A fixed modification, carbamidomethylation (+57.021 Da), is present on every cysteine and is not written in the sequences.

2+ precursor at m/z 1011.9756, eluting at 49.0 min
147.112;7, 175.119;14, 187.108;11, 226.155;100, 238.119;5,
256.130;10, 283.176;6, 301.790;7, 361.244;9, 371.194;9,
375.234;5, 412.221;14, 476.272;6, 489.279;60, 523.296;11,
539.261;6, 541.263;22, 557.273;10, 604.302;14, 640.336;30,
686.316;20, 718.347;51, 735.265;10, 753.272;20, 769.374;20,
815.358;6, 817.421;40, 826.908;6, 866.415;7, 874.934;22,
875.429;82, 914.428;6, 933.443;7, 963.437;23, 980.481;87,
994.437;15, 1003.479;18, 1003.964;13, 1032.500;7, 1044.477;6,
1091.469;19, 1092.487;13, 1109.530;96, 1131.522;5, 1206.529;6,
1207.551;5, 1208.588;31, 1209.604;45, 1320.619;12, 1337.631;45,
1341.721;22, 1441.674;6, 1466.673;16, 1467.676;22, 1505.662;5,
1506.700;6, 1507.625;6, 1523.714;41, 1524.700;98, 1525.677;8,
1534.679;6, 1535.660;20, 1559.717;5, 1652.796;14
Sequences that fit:
  (pyro)-QYPKGEEVEYVNDNLSR 99%
Modifications: cyclisation to pyroglutamate on the N-terminus; Chemical formula: C88H131N23O32; Calculated monoisotopic mass: 2021.9330 Da; Share of listed intensity explained: 63%; Cleavages seen: 13 of 16; From protein: Methionine aminopeptidase 2 (SMACR_05580, A0A8S8ZGL3); Protein positions: 85-101; Taxon: Sordaria macrospora; Measured neutral mass: 2021.937 Da; Stretches of unproven order: Q1-Y2, P3-K4, L15-S16
Marked peaks: y1 175.12, y3 375.23, y4 489.28, y5 604.30, y6 718.35, y7 817.42, y8 980.48, y9 1109.53, y10 1208.59, y11 1337.63, y12 1466.67, y13 1523.71, y15++ 874.93, b5 557.27, b6 686.32, b7 815.36, b8 914.43, b10 1206.53, b13 1534.68, y8-NH3 963.44, y9-NH3 1092.49, y11-NH3 1320.62, y13-H2O 1505.66, y13-NH3 1506.70, y15-NH3++ 866.42, b5-H2O 539.26, precursor-NH3++ 1003.48, internal-PK 226.16, internal-PKG 283.18, internal-PKGE 412.22, internal-PKGEE 541.26, internal-PKGEEV 640.34, y12 M+1 1467.68

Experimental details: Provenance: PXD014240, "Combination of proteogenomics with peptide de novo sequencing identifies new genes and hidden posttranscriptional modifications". The sample was taken from Sordaria macrospora. enzyme=trypsin.